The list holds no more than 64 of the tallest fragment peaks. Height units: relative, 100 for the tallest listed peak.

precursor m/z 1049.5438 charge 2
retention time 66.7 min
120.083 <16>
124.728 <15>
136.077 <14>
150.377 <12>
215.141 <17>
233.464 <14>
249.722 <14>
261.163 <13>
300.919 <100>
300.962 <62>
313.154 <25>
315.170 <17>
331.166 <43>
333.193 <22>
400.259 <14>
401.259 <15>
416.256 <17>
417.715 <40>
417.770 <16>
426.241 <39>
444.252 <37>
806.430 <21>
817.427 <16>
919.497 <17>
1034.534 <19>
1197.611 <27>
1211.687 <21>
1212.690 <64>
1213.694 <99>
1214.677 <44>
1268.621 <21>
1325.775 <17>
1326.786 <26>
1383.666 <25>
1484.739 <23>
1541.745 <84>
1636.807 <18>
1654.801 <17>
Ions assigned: [(333.193, "y3"), (806.430, "y7"), (1034.534, "y9"), (1197.611, "y10"), (1383.666, "y12"), (1484.739, "y13"), (1541.745, "y14"), (331.166, "b4"), (444.252, "b5"), (1636.807, "y15-18"), (313.154, "b4-18"), (426.241, "b5-18"), (416.256, "a5"), (136.077, "immonium Y")]
What it could be:
  STAALLGTDAYDLMTQIASR, probability 0.99
Mods: none
Calculated monoisotopic mass: 2097.0412 Da
Precursor mass error: +15.2 ppm
Cleavages seen: 9 of 19
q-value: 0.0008
Observed mass: 2097.073 Da
Residues whose order the peaks leave open: S1-A4, D9-A10, D12-L13, M14-I17, A18-R20

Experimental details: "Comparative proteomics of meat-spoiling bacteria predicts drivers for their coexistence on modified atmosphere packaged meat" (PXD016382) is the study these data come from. Conditions of this sample: material: bacterial cells; medium: meat simulation medium; time: exponential growth phase. The digesting enzyme was trypsin. Mass spectrometer: Q Exactive HF-X. Fragmentation method: HCD.